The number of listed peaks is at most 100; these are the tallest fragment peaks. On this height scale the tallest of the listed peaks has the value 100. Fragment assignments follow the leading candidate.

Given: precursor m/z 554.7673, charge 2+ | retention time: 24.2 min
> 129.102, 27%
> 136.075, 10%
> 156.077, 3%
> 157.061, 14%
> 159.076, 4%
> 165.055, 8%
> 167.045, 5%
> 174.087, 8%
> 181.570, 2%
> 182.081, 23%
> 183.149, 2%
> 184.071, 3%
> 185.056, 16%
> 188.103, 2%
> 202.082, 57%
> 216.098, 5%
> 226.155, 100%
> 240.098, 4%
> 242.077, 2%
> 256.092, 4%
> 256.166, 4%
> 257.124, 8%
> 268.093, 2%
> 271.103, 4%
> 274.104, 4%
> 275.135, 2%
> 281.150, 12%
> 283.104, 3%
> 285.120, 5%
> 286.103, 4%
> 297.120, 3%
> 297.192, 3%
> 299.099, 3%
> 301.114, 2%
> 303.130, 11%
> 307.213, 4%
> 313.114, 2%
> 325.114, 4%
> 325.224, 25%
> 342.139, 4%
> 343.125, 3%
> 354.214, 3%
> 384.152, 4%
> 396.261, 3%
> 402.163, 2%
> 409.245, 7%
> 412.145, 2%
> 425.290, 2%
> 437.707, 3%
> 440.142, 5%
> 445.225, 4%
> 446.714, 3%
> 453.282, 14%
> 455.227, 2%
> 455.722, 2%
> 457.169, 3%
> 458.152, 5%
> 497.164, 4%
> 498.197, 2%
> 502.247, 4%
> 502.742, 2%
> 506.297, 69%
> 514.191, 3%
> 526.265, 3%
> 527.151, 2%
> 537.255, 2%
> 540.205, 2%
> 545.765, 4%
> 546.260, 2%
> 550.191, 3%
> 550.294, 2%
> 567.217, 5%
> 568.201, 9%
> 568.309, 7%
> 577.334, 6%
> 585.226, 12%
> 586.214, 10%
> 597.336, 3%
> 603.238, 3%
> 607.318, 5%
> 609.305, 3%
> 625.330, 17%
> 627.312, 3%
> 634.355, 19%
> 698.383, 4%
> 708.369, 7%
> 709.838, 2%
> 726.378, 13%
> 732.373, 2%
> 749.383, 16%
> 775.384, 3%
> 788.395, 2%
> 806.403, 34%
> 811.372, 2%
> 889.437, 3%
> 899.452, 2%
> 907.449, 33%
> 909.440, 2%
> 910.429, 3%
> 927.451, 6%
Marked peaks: y1 182.081 | y2 281.150 | y3 409.245 | y4 506.297 | y5 577.334 | y6 634.355 | y7 749.383 | y8 806.403 | y9 907.449 | b2 202.082 | b3 303.130 | b7 603.238 | b10 927.451 | y8-H2O 788.395 | y9-H2O 889.437 | y9-H2O²⁺ 445.225 | y10-H2O²⁺ 502.247 | y10-NH3²⁺ 502.742 | b2-H2O 184.071 | b2-NH3 185.056 | b3-H2O 285.120 | b3-NH3 286.103 | b4-H2O 342.139 | b4-NH3 343.125 | b5-H2O 457.169 | b5-NH3 458.152 | b6-H2O 514.191 | b7-H2O 585.226 | b7-NH3 586.214 | b10-H2O 909.440 | b10-NH3 910.429 | b10-H2O²⁺ 455.227 | a2 174.087 | a3 275.135 | a10 899.452 | prec-H2O²⁺ 545.765 | internal TG 159.076 | internal NT-CO 188.103 | internal NT 216.098 | internal PK 226.155 | internal TGD-H2O 256.092 | internal TGD 274.104 | internal APK 297.192 | internal GDGA 301.114 | internal PKV 325.224 | internal GAPK 354.214 | internal APKV 396.261 | imm Y 136.075
Top candidate: SNTGDGAPKVY
Confidence in the match: confident, 99%
Chemical formula: C47H73N13O18 | Theoretical neutral mass: 1107.5197 Da | Bond coverage: 9 of 10 | From protein: Myeloid leukemia factor 2 (MLF2, Q15773) | Organism: Homo sapiens | Stretches of unproven order: S1-N2

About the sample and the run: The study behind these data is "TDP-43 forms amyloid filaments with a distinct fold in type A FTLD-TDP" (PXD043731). This sample is of Homo sapiens origin. Proteins were proteolysed with chymotrypsin. Instrument: Orbitrap Eclipse; fragmentation: HCD.